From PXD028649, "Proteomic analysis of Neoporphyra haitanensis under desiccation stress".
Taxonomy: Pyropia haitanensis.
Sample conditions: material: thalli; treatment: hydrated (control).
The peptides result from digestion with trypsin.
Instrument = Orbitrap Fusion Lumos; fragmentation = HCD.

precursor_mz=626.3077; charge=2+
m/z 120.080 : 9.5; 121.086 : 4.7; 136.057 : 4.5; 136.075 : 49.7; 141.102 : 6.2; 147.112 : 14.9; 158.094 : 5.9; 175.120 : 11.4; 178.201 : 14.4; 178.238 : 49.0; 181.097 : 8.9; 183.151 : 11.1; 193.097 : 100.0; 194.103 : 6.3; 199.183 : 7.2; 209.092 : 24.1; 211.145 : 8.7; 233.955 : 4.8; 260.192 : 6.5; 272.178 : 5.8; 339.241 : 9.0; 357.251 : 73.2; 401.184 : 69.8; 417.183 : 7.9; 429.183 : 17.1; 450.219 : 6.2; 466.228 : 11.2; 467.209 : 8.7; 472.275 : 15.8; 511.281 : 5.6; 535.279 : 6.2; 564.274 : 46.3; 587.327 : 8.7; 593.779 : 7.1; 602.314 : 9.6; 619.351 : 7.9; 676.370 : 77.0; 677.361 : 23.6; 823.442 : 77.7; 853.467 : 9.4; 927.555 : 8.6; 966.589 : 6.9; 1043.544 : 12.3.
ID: (-17.03)-QPGYFGFDPLK (0.99)
Calculated monoisotopic mass: 1250.5972 Da
Intensity explained: 56%
Backbone bonds with an ion: 8 of 10
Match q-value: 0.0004
Source protein: Uncharacterized protein (I4F81_006901, A0ACC3C2M6)
Protein positions: 274-284
Observed mass: 1250.601 Da
Residues whose order the peaks leave open: Q1-P2, G3-Y4
Explained peaks:
| m/z | ion |
|---|---|
| 147.11 | y1 +K |
| 260.19 | y2 +L |
| 357.25 | y3 +P |
| 472.28 | y4 +D |
| 619.35 | y5 +F |
| 676.37 | y6 +G |
| 823.44 | y7 +F |
| 209.09 | b2 +(-17.03)-QP |
| 429.18 | b4 +GY |
| 339.24 | y3-H2O |
| 602.31 | y5-NH3 |
| 181.10 | a2 |
| 401.18 | a4 |
| 183.15 | internal-PL-CO |
| 211.15 | internal-PL |
| 120.08 | F immonium |
| 136.08 | Y immonium |